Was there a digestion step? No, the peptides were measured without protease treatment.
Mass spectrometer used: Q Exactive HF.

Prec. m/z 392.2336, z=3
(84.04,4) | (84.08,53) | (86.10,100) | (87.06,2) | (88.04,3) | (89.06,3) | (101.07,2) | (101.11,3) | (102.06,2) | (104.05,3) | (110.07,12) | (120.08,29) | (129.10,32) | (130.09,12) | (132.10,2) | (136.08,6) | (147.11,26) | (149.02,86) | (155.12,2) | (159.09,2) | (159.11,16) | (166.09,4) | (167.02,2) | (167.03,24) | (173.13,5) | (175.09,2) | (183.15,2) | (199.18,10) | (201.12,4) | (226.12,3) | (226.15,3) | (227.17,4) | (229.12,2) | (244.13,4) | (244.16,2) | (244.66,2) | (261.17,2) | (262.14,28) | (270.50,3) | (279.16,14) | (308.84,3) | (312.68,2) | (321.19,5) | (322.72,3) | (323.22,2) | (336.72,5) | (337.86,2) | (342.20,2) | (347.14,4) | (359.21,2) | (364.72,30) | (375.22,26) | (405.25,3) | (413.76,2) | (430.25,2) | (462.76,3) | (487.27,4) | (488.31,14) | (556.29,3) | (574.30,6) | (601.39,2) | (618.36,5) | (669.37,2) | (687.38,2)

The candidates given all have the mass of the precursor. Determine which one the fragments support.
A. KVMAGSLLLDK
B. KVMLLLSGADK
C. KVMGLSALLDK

Chosen: A (KVMAGSLLLDK).

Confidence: 0.99
Ions assigned: 147.11 [y1]; 262.14 [y2]; 375.22 [y3]; 488.31 [y4]; 244.66 [y4++]; 601.39 [y5]; 359.21 [b3]; 430.25 [b4]; 487.27 [b5]; 574.30 [b6]; 687.38 [b7]; 129.10 [y1-H2O]; 130.09 [y1-NH3]; 244.13 [y2-H2O]; 364.72 [y7-NH3++]; 556.29 [b6-H2O]; 669.37 [b7-H2O]; 101.11 [a1]; 173.13 [int SL-CO]; 199.18 [int LL-CO]; 201.12 [int SL]; 227.17 [int LL]; 229.12 [int LD]; 342.20 [int LLD]; 347.14 [int MAGS]; 84.08 [imm K-NH3]; 86.10 [imm L/I]; 88.04 [imm D]; 104.05 [imm M]